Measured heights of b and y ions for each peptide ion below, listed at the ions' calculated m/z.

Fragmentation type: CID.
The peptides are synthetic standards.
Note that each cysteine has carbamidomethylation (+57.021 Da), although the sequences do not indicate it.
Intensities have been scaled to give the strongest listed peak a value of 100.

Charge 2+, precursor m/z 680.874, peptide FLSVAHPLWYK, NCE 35
261.160;10 b2
310.176;11 y2
348.192;7 b3
422.229;6 y6^2
447.260;2 b4
457.748;8 y7^2
496.255;16 y3
507.282;7 y8^2
518.297;5 b5
526.290;1 b9^2
550.798;100 y9^2
607.340;18 y10^2
609.340;7 y4
655.356;40 b6
706.392;79 y5
752.409;2 b7
843.451;62 y6
865.493;14 b8
914.488;65 y7
1013.557;15 y8
1051.572;20 b9
1100.589;59 y9
1214.636;16 b10

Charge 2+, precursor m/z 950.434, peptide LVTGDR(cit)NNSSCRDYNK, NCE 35
424.219;6 y3
486.256;5 b5
539.246;1 y4
629.267;4 y10^2
695.347;3 y5
707.810;15 y11^2
757.384;2 b7
793.834;2 y13^2
820.360;2 b14^2
844.358;9 y14^2
855.378;6 y6
871.427;2 b8
877.382;9 b15^2
893.892;2 y15^2
942.410;100 y7
1029.442;5 y8
1143.485;7 y9
1205.521;1 b11
1257.528;16 y10
1361.623;2 b12
1414.613;3 y11
1476.650;9 b13
1639.713;2 b14

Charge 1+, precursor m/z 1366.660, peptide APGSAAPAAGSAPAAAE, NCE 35
455.225;6 b6
458.225;13 y5
529.262;4 y6
552.278;6 b7
623.315;13 b8
673.315;3 y8
694.352;22 b9
744.352;5 y9
751.373;6 b10
838.405;17 b11
909.442;59 b12
912.442;100 y11
983.479;20 y12
1006.495;3 b13
1054.516;2 y13
1077.532;15 b14
1141.548;2 y14
1148.569;27 b15
1198.570;23 y15
1219.607;38 b16
1295.623;8 y16